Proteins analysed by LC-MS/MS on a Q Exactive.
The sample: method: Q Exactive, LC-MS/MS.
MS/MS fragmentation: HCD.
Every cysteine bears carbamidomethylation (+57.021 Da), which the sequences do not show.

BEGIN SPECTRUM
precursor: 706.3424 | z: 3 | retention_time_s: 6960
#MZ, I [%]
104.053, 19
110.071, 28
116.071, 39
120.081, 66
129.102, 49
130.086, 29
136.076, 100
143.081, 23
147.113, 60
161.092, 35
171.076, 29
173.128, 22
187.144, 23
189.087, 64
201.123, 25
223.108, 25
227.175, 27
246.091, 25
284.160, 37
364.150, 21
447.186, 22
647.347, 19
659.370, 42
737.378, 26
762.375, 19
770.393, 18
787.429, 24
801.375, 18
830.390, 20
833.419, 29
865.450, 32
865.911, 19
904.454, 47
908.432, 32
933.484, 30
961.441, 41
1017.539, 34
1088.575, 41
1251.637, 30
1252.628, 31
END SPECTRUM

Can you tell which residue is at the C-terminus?
K, lysine.

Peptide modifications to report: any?
No, none.

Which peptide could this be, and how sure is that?
1. STISGGYAEYALAADHTVYK, 99%

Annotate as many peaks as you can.
110.07  imm H
129.10  y1-H2O
130.09  y1-NH3
136.08  imm Y
143.08  internal-AA
147.11  y1
161.09  a2
171.08  b2-H2O
173.13  internal-IS-CO
189.09  b2
201.12  internal-IS
284.16  b3-H2O
364.15  internal-YAE
647.35  y5
762.38  y6
833.42  y7
904.45  y8
908.43  y17^2
1017.54  y9
1088.58  y10
1251.64  y11

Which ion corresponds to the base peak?
The signal at m/z 136.076 is annotated imm Y: the immonium ion of tyrosine.

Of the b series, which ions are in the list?
b2.

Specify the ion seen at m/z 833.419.
The annotation at m/z 833.419 is y7, which stands for the last 7 residues (ADHTVYK), charge 1+.

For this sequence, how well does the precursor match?
The calculated m/z is 706.3444, so the error is -2.8 ppm.